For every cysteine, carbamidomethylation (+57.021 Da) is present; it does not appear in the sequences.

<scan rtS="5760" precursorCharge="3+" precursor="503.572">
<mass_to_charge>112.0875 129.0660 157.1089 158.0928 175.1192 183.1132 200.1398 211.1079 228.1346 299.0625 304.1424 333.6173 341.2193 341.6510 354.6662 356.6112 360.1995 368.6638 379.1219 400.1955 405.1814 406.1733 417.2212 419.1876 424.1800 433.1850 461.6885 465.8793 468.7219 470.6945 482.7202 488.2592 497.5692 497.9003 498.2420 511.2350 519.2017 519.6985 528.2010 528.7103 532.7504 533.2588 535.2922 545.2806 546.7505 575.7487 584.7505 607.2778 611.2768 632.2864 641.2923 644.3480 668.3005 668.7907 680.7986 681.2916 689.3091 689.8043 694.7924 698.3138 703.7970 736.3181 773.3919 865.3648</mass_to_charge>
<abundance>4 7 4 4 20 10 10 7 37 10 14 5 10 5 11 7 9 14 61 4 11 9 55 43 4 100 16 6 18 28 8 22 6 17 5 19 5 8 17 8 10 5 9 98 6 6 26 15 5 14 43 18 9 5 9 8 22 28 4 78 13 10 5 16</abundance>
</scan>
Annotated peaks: 175.1192 = y1 +R; 360.1995 = y3 +GQ; 417.2212 = y4 +G; 488.2592 = y5 +A; 545.2806 = y6 +G; 644.3480 = y7 +V; 773.3919 = y8 +E; 584.7505 = y11^2 +LD(ca)E; 641.2923 = y12^2 +L; 698.3138 = y13^2 +N; 465.8793 = y13^3; 228.1346 = b2 +IN; 341.2193 = b3 +L; 607.2778 = b5 +LD(ca); 736.3181 = b6 +E; 865.3648 = b7 +E; 157.1089 = y1-18; 158.0928 = y1-17; 400.1955 = y4-17; 519.2017 = y10-18^2; 519.6985 = y10-17^2; 575.7487 = y11-18^2; 632.2864 = y12-18^2; 689.3091 = y13-18^2; 689.8043 = y13-17^2; 211.1079 = b2-17; 200.1398 = a2; 497.5692 = prec-18^3; 497.9003 = prec-17^3; 129.0660 = internal-GA; 112.0875 = imm. R-17
Suggested sequence: INLLDEEVGAGGQR with a calcium ion in place of two protons (+37.947 Da) (unlocalised)
How sure: 0.90

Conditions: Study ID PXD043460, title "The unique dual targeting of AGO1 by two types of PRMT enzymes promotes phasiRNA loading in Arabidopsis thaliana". organism=Arabidopsis thaliana. Sample conditions: extract: in-gel trypsin digest. The peptides result from digestion with trypsin. Instrument used: Q Exactive.